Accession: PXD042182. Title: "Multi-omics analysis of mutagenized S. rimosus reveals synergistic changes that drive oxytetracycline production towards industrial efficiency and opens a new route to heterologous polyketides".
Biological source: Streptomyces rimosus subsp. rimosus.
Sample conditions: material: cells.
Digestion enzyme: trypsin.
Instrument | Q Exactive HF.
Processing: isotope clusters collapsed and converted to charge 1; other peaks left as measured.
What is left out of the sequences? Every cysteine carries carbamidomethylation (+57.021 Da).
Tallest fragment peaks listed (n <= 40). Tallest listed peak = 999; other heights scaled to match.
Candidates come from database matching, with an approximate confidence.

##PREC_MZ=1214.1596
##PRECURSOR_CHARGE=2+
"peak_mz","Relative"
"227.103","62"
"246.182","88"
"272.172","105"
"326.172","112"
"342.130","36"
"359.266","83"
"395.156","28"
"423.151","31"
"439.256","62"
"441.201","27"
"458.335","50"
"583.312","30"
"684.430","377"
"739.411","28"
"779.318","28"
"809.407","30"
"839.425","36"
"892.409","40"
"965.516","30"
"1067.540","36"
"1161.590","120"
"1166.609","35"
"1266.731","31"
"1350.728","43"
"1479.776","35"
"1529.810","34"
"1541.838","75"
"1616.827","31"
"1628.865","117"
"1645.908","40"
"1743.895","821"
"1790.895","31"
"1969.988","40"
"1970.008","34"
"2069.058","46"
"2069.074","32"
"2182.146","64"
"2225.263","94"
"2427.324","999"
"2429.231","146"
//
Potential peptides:
  SDGYVEQIIRPTGLVDPEVIVK (0.99)
Formula: C109H179N27O35; Error: -0.4 ppm; Share of listed intensity explained: 82%; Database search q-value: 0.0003; From protein: UvrABC system protein B (uvrB, A0ABY3Z926); Protein positions: 441-462; Protein's organism: Streptomyces rimosus; Precursor neutral mass: 2426.305 Da; Order taken from the database: S1-D2, G3-Y4, V5-Q7, I9-R10, P11-L14, P17-E18, V21-K22
Identified fragments:
  227.103 int PE
  246.182 y2
  326.172 int PEV
  342.130 int DPE
  359.266 y3
  395.156 a4
  423.151 b4
  439.256 int PEVI
  441.201 int VDPE
  458.335 y4
  583.312 int PTGLVD
  684.430 y6
  779.318 b7
  892.409 b8
  1161.590 b10
  1266.731 y12
  1529.810 b14
  1628.865 b15
  1743.895 b16
  1969.988 b18
  2069.058 b19
  2182.146 b20
  2225.263 y20
  2427.324 p